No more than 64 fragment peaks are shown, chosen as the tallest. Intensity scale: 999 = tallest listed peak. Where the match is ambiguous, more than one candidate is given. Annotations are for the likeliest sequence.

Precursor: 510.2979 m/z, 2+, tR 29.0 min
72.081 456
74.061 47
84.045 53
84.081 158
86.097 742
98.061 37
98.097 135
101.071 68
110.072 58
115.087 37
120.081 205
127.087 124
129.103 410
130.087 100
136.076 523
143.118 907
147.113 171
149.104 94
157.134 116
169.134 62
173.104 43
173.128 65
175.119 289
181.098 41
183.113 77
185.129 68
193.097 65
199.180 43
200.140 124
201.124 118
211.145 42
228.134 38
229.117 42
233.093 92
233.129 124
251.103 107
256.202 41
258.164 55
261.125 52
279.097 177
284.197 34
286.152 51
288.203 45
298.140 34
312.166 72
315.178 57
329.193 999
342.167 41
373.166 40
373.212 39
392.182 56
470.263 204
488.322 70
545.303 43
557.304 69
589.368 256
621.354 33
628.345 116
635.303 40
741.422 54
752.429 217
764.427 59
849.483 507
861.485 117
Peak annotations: 175.119 = y1, 288.203 = y2, 488.322 = y4, 589.368 = y5, 752.429 = y6, 849.483 = y7, 143.118 = a1, 173.128 = internal-TV-CO, 183.113 = internal-TV-H2O, 201.124 = internal-TV, 233.129 = internal-PY-CO, 261.125 = internal-PY, 72.081 = imm(V), 74.061 = imm(T), 86.097 = imm(L/I), 136.076 = imm(Y)
Peptide: [Carbamidomethyl]-IPYTTVLR, high, 90%
Elemental formula: C47H78N12O13 | Calculated mass: 1018.5811 Da | Precursor error: +0.1 ppm | Cleavages seen: 6 of 7

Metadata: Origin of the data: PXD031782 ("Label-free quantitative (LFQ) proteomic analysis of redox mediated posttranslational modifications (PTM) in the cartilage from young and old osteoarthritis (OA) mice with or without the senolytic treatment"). In terms of species, the sample is from Mus musculus. The sample: strain: C57BL/6; material: knee joint cartilage; health: osteoarthritis (anterior cruciate ligament transection). Digestion of the proteins employed trypsin. MS used: Q Exactive HF.